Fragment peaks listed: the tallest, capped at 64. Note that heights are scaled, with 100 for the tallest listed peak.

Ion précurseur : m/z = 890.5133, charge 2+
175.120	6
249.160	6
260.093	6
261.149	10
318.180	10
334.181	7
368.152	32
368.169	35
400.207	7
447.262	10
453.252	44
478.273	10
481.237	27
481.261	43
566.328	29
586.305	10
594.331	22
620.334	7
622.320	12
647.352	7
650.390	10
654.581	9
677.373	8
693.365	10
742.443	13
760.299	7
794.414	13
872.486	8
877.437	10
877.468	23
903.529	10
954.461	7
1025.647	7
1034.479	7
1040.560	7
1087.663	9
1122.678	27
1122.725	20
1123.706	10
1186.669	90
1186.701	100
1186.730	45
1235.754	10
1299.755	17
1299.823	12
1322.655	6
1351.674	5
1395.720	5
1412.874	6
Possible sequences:
1) FGYILPVLALAGSLAM[+15.9949]K, fairly confident, 90%
PTMs: oxidation on M16 | Calculated mass: 1779.0005 Da | Intensity explained: 36% | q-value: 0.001 | Neutral mass: 1779.012 Da | Order not shown by the fragments: F1-Y3, P6-L8, A9-L10, G12-S13, L14-K17
Ions assigned:
| m/z | ion |
|---|---|
| 447.26 | internal GYIL |
| 453.25 | a4 |
| 478.27 | y4 |
| 481.24 | b4 |
| 594.33 | b5 |
| 622.32 | y6 |
| 650.39 | y13²⁺ |
| 693.37 | y7 |
| 877.47 | y9 |
| 903.53 | b8 |
| 1087.66 | b10 |
| 1186.70 | y12 |
| 1299.76 | y13 |
| 1412.87 | y14 |

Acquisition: Digestion: trypsin. The mass spectrometer used for acquisition was Q Exactive HF.